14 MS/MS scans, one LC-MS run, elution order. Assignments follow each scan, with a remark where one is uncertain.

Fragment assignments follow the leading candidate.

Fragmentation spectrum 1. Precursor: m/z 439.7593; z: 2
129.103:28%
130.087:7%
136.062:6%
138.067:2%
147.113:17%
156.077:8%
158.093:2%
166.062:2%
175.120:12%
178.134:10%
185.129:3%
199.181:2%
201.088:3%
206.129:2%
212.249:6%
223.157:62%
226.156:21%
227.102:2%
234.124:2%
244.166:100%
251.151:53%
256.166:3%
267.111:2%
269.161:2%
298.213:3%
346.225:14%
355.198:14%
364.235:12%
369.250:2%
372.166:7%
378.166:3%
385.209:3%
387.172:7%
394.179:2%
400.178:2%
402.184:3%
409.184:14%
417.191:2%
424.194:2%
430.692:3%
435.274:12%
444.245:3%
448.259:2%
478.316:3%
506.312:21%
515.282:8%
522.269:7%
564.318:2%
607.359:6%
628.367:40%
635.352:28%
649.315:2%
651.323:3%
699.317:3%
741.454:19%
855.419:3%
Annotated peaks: y1 +K 147.113, y2 +P 244.166, y4 +AE 444.245, y5 +A 515.282, y6 +L 628.367, y7 +L 741.454, b2 +HL 251.151, b3 +L 364.235, b4 +A 435.274, b5 +A 506.312, b6 +E 635.352, y1-18 129.103, y1-17 130.087, y2-18 226.156, y3-18 355.198, b3-18 346.225, a2 223.157, a5 478.316, a6 607.359, int LA 185.129, int AE 201.088, int EP 227.102, int LAA 256.166, int LLA 298.213, int LLAA 369.250, int LAAE 385.209
Peptide call: HLLAAEPK
Estimated probability: 99%
Could also be: none
PTMs: none; Mass error: +2.2 ppm; Cleavages seen: 7 of 7; From protein: ABC transporter, ATP-binding protein (BruAb1_0006, Q57G05); Measured neutral mass: 877.504 Da; Residues whose order the peaks leave open: none

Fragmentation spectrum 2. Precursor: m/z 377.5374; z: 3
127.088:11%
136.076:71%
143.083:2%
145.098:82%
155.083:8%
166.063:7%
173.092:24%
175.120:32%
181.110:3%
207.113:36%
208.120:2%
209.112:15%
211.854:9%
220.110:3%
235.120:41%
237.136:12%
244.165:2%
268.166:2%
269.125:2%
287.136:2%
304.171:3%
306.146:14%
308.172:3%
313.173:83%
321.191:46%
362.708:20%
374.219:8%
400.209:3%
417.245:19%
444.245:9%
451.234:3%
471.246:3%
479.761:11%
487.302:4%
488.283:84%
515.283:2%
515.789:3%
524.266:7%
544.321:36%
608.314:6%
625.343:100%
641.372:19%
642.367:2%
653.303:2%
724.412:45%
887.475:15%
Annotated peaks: y1 +R 175.120, y3 +LE 417.245, y4 +A 488.283, y5 +H 625.343, y5^2 313.173, y6 +V 724.412, y6^2 362.708, y7 +Y 887.475, y7^2 444.245, y8^2 +A 479.761, y9^2 +A 515.283, b2 +TA 173.092, y2-17 287.136, y5-17 608.314, y5-18^2 304.171, y8-17^2 471.246, b2-18 155.083, a2 145.098, int AA 143.083, int VH 237.136, int AAY 306.146, int VHA 308.172, int HALE 451.234, immonium Y 136.076, y9^2 isotope 515.789
Peptide call: TAAYVHALER
Estimated probability: 99%
Could also be: none
PTMs: none; Mass error: +2.1 ppm; Cleavages seen: 8 of 9; From protein: Glutamate dehydrogenase (BruAb1_0222, Q57FF3); Measured neutral mass: 1129.590 Da; Residues whose order the peaks leave open: L8-E9
Likely also present: LPGLAQR [z=2] - b3 268.166, y4 487.302, y5 544.321, y6 641.372

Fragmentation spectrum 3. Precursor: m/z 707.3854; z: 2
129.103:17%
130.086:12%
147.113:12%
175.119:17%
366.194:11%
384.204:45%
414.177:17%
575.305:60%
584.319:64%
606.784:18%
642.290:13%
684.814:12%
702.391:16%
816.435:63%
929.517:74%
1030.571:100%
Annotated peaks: y1 +R 175.119, y8 702.391, y9 +N 816.435, y10 +L 929.517, y11 +T 1030.571, y12^2 +H 584.319, b3 +FVH 384.204, y12-18^2 575.305, b3-18 366.194
Peptide call: FVHTLNGSGVAVGR
Estimated probability: 90%
Could also be: none
PTMs: none; Mass error: +2.7 ppm; Cleavages seen: 6 of 13; From protein: Serine--tRNA ligase (serS, Q57DM2); Measured neutral mass: 1412.756 Da; Residues whose order the peaks leave open: F1-V2, G7-G13

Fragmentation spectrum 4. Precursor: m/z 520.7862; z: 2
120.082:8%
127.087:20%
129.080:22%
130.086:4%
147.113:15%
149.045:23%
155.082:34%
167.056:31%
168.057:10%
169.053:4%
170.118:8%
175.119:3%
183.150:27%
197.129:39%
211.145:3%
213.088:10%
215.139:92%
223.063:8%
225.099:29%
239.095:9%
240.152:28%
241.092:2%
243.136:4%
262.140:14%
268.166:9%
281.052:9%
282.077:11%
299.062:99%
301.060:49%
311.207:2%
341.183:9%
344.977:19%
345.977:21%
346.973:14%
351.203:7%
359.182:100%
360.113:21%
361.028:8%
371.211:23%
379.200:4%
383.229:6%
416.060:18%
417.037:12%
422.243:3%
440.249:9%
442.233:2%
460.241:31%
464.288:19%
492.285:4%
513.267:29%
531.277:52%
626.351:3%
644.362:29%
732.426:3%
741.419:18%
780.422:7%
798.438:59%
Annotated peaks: y1 +K 147.113, y2 +D 262.140, y4 +TP 460.241, y5 +A 531.277, y6 +I 644.362, y7 +P 741.419, y7^2 371.211, y8 +G 798.438, b2 +EI 243.136, y1-17 130.086, y3-18 341.183, y4-18 442.233, y5-18 513.267, y6-18 626.351, y8-18 780.422, b4-18 379.200, b5-18 492.285, a2 215.139, int IGP 268.166, int PIAT 383.229
Peptide call: EIGPIATPDK
Estimated probability: 99%
Could also be: none
PTMs: none; Mass error: +2.8 ppm; Cleavages seen: 7 of 9; From protein: Acetyl-coenzyme A synthetase (acsA, Q57B76); Measured neutral mass: 1039.558 Da; Residues whose order the peaks leave open: E1-I2, T7-P8

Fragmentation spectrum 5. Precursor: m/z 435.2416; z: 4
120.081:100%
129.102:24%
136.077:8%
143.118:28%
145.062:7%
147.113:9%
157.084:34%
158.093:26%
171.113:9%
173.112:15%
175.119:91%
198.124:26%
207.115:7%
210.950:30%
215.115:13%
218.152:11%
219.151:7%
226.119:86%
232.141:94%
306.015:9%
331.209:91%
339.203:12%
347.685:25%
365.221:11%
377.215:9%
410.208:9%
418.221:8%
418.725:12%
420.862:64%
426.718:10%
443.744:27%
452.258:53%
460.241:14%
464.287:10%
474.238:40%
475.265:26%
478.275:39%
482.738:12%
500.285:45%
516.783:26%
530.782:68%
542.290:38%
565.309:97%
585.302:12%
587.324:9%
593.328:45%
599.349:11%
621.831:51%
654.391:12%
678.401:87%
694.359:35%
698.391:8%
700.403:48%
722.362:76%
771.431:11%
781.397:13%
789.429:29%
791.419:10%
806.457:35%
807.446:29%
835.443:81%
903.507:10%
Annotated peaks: y1 +R 175.119, y2 +G 232.141, y3 +V 331.209, y4 +F 478.275, y5 +S 565.309, y6 +L 678.401, y7 +Q 806.457, y8 +P 903.507, y8^2 452.258, y14^3 542.290, b4 500.285, b6 +PT 698.391, b7 +H 835.443, b7^2 418.221, b9^2 +PQ 530.782, b10^2 +L 587.324, y1-17 158.093, y2-17 215.115, y7-17 789.429, y8-17^2 443.744, b11-18^2 621.831, a7 807.446, int PQ-28 198.124, int PQ 226.119, int PQL 339.203, immonium F 120.081
Peptide call: ITERPTHPQLSFVGR
Estimated probability: 99%
Could also be: none
PTMs: none; Mass error: +2.9 ppm; Cleavages seen: 11 of 14; From protein: HlyD family secretion protein (BruAb2_0846, Q577E6); Measured neutral mass: 1736.937 Da; Residues whose order the peaks leave open: T2-R4, P5-T6
Likely also present: SGMEVFAK [z=2] - b2 145.062, y1 147.113, y2 218.152, y3 365.221, y4 464.287, y5 593.328, y7 781.397

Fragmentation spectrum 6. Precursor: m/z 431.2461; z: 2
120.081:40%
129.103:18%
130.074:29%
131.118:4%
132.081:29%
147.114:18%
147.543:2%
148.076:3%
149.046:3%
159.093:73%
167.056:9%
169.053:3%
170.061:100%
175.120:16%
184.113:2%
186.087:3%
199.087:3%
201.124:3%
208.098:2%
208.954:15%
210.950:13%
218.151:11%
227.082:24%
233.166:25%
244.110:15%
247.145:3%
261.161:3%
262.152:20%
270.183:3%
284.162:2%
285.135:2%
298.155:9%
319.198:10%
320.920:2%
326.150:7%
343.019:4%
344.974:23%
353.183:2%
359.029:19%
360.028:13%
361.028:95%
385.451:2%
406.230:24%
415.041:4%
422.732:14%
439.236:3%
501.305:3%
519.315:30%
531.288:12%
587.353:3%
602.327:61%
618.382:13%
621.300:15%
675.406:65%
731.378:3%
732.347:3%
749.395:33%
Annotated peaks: y1 +K 147.114, y2 +A 218.151, y3 +T 319.198, y4 +S 406.230, y5 +L 519.315, y6 +V 618.382, y7 +G 675.406, b2 +WG 244.110, y1-18 129.103, y2-17 201.124, y5-18 501.305, parent-17^2 422.732, int GVL 270.183, immonium W 159.093
Peptide call: WGVLSTAK
Estimated probability: 99%
Could also be: none
PTMs: none; Mass error: +2.4 ppm; Cleavages seen: 7 of 7; From protein: Oxidoreductase, Gfo/Idh/MocA family (BruAb1_2099, Q57AD8); Measured neutral mass: 860.478 Da; Residues whose order the peaks leave open: none

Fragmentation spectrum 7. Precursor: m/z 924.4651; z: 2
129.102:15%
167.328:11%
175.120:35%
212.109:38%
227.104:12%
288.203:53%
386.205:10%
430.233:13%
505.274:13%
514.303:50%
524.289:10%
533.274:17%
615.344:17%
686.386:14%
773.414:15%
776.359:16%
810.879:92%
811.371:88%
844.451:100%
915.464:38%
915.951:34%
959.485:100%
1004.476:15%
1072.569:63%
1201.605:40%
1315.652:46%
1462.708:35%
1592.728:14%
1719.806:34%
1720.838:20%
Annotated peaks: y1 +R 175.120, y2 +L 288.203, y4 +PE 514.303, y5 +T 615.344, y6 +A 686.386, y7 +S 773.414, y8 +A 844.451, y9 +D 959.485, y10 +I 1072.569, y11 +E 1201.605, y12 +N 1315.652, y13 +F 1462.708, y16 +GAE 1719.806, b4 386.205, b5 +F 533.274, b7 +NE 776.359, b9 +ID 1004.476, parent-18^2 915.464, parent-17^2 915.951, int PE 227.104
Peptide call: KGAEFNEIDASATPELR
Estimated probability: 99%
Could also be: none
PTMs: none; Mass error: +5.2 ppm; Cleavages seen: 13 of 16; From protein: Glutaredoxin (grxC, Q57B16); Measured neutral mass: 1846.916 Da; Residues whose order the peaks leave open: G2-E4, P14-E15

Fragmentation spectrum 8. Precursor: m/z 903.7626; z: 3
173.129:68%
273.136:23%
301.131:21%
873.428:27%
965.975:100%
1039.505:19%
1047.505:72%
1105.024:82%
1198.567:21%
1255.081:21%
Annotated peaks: y16^2 873.428, y18^2 +GQ 965.975, y19^2 +Y 1047.505, y20^2 +D 1105.024, y22^2 +NW 1255.081, a2 173.129, int NW-28 273.136, int NW 301.131
Peptide call: TVNWDYGQSGIVC[Carbamidomethyl]NVAHERPHGGR
Estimated probability: 60%
Could also be: none
Measured neutral mass: 2708.266 Da

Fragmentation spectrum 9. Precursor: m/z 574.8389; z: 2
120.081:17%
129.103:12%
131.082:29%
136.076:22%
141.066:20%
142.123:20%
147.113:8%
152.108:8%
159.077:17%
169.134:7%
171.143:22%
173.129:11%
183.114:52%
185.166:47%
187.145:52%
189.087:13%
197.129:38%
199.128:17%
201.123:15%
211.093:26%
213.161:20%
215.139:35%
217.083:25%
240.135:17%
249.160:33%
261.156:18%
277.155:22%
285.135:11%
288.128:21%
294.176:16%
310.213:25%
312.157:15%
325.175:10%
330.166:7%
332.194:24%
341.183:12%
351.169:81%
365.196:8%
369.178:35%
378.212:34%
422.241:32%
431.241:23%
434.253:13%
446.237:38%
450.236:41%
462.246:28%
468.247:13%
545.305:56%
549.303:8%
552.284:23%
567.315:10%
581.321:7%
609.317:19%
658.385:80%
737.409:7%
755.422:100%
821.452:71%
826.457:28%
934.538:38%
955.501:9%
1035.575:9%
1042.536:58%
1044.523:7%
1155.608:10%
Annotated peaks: y1 +K 147.113, y3 +GG 261.156, y4 +A 332.194, y5 +N 446.237, y6 +V 545.305, y7 +I 658.385, y8 +Y 821.452, y9 +L 934.538, b2 +LT 215.139, y1-18 129.103, b2-18 197.129, b3-18 310.213, a2 187.145, immonium Y 136.076
Peptide call: LTLYIVNAGGK
Estimated probability: 99%
Could also be: none
PTMs: none; Mass error: +2.7 ppm; Cleavages seen: 8 of 10; From protein: SUF system FeS cluster assembly SufBD core domain-containing protein (BruAb1_0942, Q57DH8); Measured neutral mass: 1147.663 Da; Residues whose order the peaks leave open: L1-T2

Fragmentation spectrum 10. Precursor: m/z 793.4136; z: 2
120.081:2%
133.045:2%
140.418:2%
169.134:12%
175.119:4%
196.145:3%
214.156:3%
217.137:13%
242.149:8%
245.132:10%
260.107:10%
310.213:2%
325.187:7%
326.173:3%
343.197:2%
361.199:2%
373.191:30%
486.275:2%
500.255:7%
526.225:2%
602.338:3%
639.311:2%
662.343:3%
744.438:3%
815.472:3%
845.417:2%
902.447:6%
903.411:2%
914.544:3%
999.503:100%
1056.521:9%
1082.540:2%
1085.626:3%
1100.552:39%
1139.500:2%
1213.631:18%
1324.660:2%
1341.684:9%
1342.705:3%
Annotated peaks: y1 +R 175.119, y2 +W 361.199, y4 +QI 602.338, y6 +NE 845.417, y7 +G 902.447, y8 +P 999.503, y8^2 500.255, y9 +T 1100.552, y10 +I 1213.631, y11 +Q 1341.684, b2 +LM 245.132, b3 +Q 373.191, b4 +I 486.275, y9-18 1082.540, y11-17 1324.660, y11-18^2 662.343, a2 217.137, int QI-28 214.156, int QI 242.149, int MQ 260.107, int QIT-18 325.187, int QIT 343.197, int PGNEQ 526.225, int PGNEQI 639.311
Peptide call: LMQITPGNEQIWR
Estimated probability: 99%
Could also be: none
PTMs: none; Mass error: +2.8 ppm; Cleavages seen: 9 of 12; From protein: Sensory box/GGDEF domain/EAL domain protein (BruAb1_0503, Q57EP0); Measured neutral mass: 1584.813 Da; Residues whose order the peaks leave open: L1-M2, N8-E9, Q10-I11

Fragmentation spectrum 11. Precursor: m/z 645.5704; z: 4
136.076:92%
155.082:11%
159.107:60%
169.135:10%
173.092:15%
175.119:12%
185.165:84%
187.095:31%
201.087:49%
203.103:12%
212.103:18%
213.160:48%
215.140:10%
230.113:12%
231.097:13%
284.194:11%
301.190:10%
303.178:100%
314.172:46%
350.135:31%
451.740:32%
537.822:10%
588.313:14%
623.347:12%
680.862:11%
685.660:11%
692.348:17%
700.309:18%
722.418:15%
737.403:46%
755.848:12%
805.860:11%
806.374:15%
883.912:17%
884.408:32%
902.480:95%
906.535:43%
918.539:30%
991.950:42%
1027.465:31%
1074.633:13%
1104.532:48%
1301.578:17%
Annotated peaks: y1 +R 175.119, y2 +Q 303.178, y5 +GLD 588.313, y12 1301.578, y15^2 +THA 805.860, y17^2 +GV 883.912, y19^2 +SE 991.950, y20^2 +A 1027.465, b2 +VL 213.160, b3 +A 284.194, a2 185.165, int LAE 314.172, y17^2 isotope 884.408
Peptide call: VLAELASEGVTHAAMEASSHGLDQR
Estimated probability: 90%
Could also be: none
PTMs: none; Mass error: +3.1 ppm; Cleavages seen: 10 of 24; From protein: UDP-N-acetylmuramoyl-L-alanyl-D-glutamate--2,6-diaminopimelate ligase (murE, Q57C73); Measured neutral mass: 2578.252 Da; Residues whose order the peaks leave open: V1-L2, E4-L5, S7-E8, G9-V10, T11-A13, A14-H20, G21-D23

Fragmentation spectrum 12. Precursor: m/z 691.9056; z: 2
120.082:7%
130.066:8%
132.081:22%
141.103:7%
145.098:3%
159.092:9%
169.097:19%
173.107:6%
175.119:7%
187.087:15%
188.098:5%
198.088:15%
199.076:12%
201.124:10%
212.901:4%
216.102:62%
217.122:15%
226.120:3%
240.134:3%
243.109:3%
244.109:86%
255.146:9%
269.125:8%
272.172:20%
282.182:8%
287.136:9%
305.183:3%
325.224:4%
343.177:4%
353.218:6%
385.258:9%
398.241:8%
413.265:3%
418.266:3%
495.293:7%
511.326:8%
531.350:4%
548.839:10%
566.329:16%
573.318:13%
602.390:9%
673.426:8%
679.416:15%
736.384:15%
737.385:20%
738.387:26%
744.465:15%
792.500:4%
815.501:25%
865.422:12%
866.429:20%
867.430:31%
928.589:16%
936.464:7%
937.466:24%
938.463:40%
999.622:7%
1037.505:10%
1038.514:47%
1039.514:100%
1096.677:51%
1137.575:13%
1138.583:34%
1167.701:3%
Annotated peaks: y3 +ASK 305.183, y4 +I 418.266, y5 +L 531.350, y6 +A 602.390, y7 +A 673.426, y8 +A 744.465, y9 +A 815.501, y10 +I 928.589, y11 +A 999.622, y12 +P 1096.677, y12^2 548.839, y13 +A 1167.701, b3 +NTA 287.136, y2-17 217.122, b2-18 198.088, b3-18 269.125
Peptide call: NTAPAIAAAALIASK
Estimated probability: 99%
Could also be: none
PTMs: none; Mass error: +2.7 ppm; Cleavages seen: 11 of 14; From protein: mannose-1-phosphate guanylyltransferase (BruAb1_0561, Q57EJ2); Measured neutral mass: 1381.797 Da; Residues whose order the peaks leave open: N1-T2, A13-K15
Likely also present: GWVTAEYGMLPR [z=2] - y1 175.119, b2 244.109, y2 272.172, b3 343.177, y3 385.258, y5 573.318, y6 736.384, y7 865.422, y8 936.464, y9 1037.505

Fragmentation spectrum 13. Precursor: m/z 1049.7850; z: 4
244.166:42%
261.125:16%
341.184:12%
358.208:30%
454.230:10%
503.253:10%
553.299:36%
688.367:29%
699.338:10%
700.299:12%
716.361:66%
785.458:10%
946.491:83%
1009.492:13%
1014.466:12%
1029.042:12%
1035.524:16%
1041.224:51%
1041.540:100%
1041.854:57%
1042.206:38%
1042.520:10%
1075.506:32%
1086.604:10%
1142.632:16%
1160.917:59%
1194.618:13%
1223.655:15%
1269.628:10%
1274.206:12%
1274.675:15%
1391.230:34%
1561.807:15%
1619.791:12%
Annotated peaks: y2 +PK 244.166, y3 +N 358.208, y8 785.458, y20^2 1029.042, y23^2 +YII 1223.655, y26^2 +PHT 1391.230, y29^3 +PEN 1041.224, y32^3 +PFD 1160.917, b2 +YP 261.125, b4 +LE 503.253, b6 +NV 716.361, b9 +PFD 1075.506, y3-17 341.184, b6-17 699.338, a6 688.367, int PLEN 454.230, int PLENV 553.299, int PFDPEN 700.299
Peptide call: YPLENVPFDPENPHTYIIVATTRPETMLGDTGVAVNPK
Estimated probability: 90%
Could also be: none
PTMs: none; Mass error: +4.1 ppm; Cleavages seen: 10 of 37; From protein: Valine--tRNA ligase (valS, Q57DG5); Measured neutral mass: 4195.111 Da; Residues whose order the peaks leave open: Y1-P2, L3-E4, N5-V6, P7-D9, P10-N12, P13-T15, Y16-I18, V19-D30, T31-V35, P37-K38

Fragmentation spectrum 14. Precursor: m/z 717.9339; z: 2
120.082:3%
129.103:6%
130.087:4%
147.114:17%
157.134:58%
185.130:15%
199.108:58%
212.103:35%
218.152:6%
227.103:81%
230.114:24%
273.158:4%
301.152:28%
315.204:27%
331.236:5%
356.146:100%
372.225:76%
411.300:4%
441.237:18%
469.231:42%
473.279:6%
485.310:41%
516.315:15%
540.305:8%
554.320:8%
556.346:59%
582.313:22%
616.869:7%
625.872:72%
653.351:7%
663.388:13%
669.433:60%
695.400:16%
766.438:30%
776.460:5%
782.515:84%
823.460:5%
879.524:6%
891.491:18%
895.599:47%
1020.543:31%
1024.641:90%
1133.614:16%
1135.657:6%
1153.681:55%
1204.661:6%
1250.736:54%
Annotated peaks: y1 +K 147.114, y2 +A 218.152, y3 +P 315.204, y4 +G 372.225, y5 +I 485.310, y6 +A 556.346, y7 +L 669.433, y8 +L 782.515, y9 +I 895.599, y10 +E 1024.641, y11 +E 1153.681, y12 +P 1250.736, y12^2 625.872, b2 +AI 185.130, b6 653.351, b7 +L 766.438, b8 +L 879.524, y1-18 129.103, y1-17 130.087, y12-18^2 616.869, a2 157.134, int PE-28 199.108, int PE 227.103, int PEE 356.146, int ILLA 411.300, int IPEE 469.231, int PEEIL 582.313, int PEEILL 695.400
Peptide call: AIPEEILLAIGPAK
Estimated probability: 99%
Could also be: none
PTMs: none; Mass error: +2.7 ppm; Cleavages seen: 12 of 13; From protein: RepB, replication protein RepB (BruAb2_1139, Q576C6); Measured neutral mass: 1433.853 Da; Residues whose order the peaks leave open: A1-I2

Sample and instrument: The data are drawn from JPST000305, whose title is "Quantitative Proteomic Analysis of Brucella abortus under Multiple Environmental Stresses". The sample derives from Brucella abortus. The sample: strain: 104-M; material: cells. The digesting enzyme was trypsin. Spectrometer: Q Exactive.